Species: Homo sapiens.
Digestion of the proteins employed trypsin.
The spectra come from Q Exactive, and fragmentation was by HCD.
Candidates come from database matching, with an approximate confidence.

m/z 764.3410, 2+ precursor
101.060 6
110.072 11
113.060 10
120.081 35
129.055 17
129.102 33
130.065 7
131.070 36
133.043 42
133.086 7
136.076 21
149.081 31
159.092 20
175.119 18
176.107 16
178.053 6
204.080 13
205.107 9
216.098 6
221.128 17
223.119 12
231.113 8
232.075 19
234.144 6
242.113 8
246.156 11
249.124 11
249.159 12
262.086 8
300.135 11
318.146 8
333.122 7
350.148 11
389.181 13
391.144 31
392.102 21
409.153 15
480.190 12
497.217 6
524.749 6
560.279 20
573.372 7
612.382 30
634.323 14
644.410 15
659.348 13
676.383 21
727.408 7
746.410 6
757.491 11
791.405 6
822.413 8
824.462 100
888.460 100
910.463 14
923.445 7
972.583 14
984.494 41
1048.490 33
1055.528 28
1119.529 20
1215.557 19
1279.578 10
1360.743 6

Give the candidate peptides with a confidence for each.
FTC[Carbamidomethyl]AC[Carbamidomethyl]PDGM[Oxidation]LLAR
Confidence: very strong

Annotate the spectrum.
120.081 -> immonium F, 133.043 -> immonium C(cam), 175.119 -> y1, 221.128 -> a2, 231.113 -> b2-H2O, 246.156 -> y2, 249.124 -> b2, 318.146 -> internal-GM[Oxidation]L, 333.122 -> internal-TC[Carbamidomethyl]A, 391.144 -> b3-H2O, 392.102 -> internal-C[Carbamidomethyl]AC[Carbamidomethyl], 409.153 -> b3, 480.190 -> b4, 524.749 -> y9^2, 612.382 -> y6-CH4SO, 659.348 -> y6-NH3, 676.383 -> y6, 727.408 -> y7-CH4SO, 791.405 -> y7, 824.462 -> y8-CH4SO, 888.460 -> y8, 984.494 -> y9-CH4SO, 1048.490 -> y9, 1055.528 -> y10-CH4SO, 1119.529 -> y10, 1215.557 -> y11-CH4SO

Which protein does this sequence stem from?
Low-density lipoprotein receptor (LDLR, P01130), residues 694 to 706.

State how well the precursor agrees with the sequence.
By calculation the m/z is 764.3413, which means an error of -0.4 ppm.

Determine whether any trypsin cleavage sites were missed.
No missed sites.